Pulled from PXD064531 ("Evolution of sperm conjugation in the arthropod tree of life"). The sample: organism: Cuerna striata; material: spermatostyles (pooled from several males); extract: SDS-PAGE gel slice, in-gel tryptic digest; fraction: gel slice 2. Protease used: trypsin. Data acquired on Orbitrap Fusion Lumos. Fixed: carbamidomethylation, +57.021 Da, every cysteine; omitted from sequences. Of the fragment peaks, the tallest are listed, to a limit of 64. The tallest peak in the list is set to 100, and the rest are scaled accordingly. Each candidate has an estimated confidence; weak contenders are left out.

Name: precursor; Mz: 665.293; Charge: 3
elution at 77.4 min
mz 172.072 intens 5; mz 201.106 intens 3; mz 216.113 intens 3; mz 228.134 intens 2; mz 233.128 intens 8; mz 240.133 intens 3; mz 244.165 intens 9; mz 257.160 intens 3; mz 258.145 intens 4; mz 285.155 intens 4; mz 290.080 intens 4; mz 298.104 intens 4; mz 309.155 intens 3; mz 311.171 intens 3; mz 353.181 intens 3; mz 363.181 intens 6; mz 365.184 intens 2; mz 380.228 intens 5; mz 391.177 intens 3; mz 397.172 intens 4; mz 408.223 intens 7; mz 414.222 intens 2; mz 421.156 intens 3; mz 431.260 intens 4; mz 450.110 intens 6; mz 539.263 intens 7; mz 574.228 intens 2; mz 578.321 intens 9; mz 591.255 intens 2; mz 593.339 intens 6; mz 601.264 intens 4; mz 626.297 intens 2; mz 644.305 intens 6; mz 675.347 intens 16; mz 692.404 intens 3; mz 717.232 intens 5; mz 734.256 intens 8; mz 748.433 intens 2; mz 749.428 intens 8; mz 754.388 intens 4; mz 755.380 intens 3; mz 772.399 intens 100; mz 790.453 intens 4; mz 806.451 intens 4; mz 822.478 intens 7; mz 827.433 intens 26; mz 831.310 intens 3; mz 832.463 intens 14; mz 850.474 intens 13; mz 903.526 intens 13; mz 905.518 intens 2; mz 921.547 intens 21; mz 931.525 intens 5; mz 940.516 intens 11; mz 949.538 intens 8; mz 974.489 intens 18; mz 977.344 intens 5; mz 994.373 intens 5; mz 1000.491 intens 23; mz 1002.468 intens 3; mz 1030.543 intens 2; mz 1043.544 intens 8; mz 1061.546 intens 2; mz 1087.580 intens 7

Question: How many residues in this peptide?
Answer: Residues: 17.

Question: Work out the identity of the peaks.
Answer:
365.184  y3
675.347  y6
772.399  y7
1000.491  y9
172.072  b2
285.155  b3
574.228  b5
734.256  b6
831.310  b7
994.373  b8
754.388  y7-H2O
755.380  y7-NH3
717.232  b6-NH3
977.344  b8-NH3
257.160  a3
309.155  internal PPN
311.171  internal PNV
408.223  internal PPNV
421.156  internal CPY
450.110  internal CEC
539.263  internal PPNVM
626.297  internal PPNVMS

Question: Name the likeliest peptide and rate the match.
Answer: {"GNLCECPYPMPPNVMSK": 0.99}

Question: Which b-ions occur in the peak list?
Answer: b2, b3, b5, b6, b7 and b8.

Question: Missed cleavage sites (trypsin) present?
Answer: There are none.

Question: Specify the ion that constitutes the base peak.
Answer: m/z 772.399 is due to y7, that is, the last 7 residues (PPNVMSK), charge 1+.

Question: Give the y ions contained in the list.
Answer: y3, y6, y7 and y9.